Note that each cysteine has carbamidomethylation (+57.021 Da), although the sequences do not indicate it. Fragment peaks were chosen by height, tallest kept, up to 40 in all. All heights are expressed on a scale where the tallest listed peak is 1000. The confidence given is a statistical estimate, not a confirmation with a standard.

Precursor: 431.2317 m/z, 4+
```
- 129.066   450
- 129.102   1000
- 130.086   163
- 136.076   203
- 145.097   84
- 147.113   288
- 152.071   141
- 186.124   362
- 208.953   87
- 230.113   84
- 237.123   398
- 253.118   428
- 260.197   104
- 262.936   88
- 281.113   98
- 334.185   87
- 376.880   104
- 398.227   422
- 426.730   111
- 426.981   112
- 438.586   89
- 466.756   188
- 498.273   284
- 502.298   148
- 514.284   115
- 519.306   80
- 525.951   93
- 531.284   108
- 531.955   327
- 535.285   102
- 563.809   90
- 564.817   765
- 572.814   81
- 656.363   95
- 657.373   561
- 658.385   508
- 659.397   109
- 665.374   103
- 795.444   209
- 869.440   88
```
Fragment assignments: -
Match: unknown
Measured neutral mass: 1720.898 Da

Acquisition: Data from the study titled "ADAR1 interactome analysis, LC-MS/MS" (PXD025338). The analysed material came from Homo sapiens. Recorded for this sample: strain: HEK-293T; material: cells. Peptides were produced with trypsin as the protease. Precursors were fragmented using HCD; instrument: Q Exactive.